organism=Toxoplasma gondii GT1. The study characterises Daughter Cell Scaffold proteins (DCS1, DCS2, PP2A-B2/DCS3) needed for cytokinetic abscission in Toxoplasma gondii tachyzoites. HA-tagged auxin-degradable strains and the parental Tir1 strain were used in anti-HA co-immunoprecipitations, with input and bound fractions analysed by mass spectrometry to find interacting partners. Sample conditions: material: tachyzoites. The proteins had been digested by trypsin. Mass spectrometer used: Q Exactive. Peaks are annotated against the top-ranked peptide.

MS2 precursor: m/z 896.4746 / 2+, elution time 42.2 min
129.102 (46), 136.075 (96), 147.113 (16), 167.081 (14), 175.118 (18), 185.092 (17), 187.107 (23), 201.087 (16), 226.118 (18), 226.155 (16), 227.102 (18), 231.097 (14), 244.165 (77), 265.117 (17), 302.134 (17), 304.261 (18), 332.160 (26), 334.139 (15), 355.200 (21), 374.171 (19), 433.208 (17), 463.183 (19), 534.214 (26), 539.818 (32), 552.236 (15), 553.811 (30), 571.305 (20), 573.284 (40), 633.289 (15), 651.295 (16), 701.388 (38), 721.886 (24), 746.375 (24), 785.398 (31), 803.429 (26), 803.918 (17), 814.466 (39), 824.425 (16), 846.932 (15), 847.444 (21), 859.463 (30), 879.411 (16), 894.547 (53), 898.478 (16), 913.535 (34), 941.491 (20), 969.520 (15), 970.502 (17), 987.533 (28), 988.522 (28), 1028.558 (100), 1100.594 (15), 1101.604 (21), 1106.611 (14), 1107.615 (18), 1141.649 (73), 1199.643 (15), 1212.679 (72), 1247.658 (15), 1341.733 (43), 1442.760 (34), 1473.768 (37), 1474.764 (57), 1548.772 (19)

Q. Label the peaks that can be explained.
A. 129.102 y1-H2O | 136.075 imm. Y | 147.113 y1 | 187.107 b2 | 201.087 internal EA | 226.155 y2-H2O | 227.102 internal EP | 231.097 internal TE | 244.165 y2 | 265.117 internal YT | 302.134 internal TEA | 332.160 b3-H2O | 355.200 y3-H2O | 433.208 b4-H2O | 573.284 y5 | 633.289 b6-H2O | 651.295 b6 | 701.388 y6 | 721.886 y13 2+ | 746.375 b7-H2O | 803.429 y14 2+ | 814.466 y7 | 846.932 y15 2+ | 879.411 b8 | 913.535 y8 | 1028.558 y9 | 1141.649 y10 | 1212.679 y11 | 1341.733 y12 | 1442.760 y13 | 1548.772 b14

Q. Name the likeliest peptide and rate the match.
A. VSYTEAIDVLKAEEPK
Confidence in the match: 0.99